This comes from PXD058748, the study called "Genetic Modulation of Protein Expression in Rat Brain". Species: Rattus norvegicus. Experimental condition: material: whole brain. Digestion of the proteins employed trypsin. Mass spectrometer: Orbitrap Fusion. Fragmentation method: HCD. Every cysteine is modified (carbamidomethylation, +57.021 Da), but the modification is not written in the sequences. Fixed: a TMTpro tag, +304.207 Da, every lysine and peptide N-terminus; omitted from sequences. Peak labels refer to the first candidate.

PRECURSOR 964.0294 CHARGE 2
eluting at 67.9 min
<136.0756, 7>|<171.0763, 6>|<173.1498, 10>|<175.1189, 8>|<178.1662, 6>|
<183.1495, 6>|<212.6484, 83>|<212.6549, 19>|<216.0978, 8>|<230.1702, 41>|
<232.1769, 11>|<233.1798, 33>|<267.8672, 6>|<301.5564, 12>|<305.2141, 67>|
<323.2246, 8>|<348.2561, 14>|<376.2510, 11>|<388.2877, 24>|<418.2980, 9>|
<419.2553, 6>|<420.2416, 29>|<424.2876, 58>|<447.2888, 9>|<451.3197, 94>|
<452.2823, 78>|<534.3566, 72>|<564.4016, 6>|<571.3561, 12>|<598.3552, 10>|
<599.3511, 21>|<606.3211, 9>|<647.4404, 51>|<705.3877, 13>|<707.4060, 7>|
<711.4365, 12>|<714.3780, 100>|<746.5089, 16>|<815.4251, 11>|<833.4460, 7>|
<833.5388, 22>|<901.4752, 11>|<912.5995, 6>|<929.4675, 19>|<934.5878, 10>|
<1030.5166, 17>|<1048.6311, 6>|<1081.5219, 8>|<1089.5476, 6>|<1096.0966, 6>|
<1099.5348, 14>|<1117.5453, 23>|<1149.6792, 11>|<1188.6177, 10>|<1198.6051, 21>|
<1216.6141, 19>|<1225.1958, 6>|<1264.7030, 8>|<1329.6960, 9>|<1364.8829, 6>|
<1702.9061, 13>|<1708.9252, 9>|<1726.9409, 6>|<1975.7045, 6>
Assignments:
ion	m/z
y1	451.3197
y2	598.3552
y3	711.4365
b1	452.2823
b2	599.3511
b3	714.3780
b4	815.4251
b5	929.4675
b6	1030.5166
b7	1117.5453
b8	1216.6141
b9	1329.6960
y2-64	534.3566
y3-64	647.4404
y4-64	746.5089
y5-64	833.5388
y6-64	934.5878
y7-64	1048.6311
y8-64	1149.6792
y9-64	1264.7030
b7-18	1099.5348
b8-18	1198.6051
a1	424.2876
a2	571.3561
a5	901.4752
a7	1089.5476
a8	1188.6177
internal TN	216.0978
cleaved tag	305.2141
First choice: FFDTNTSVLM(+15.99)K
P(correct): 99%
Monoisotopic mass: 1926.0418 Da; Intensity explained: 64%; Bond coverage: 10 of 10; From protein: Cytoskeleton-associated protein 5 (Ckap5, A0A8I6ALB1); Protein positions: 1253-1263; Protein's organism: Rattus norvegicus; Measured neutral mass: 1926.044 Da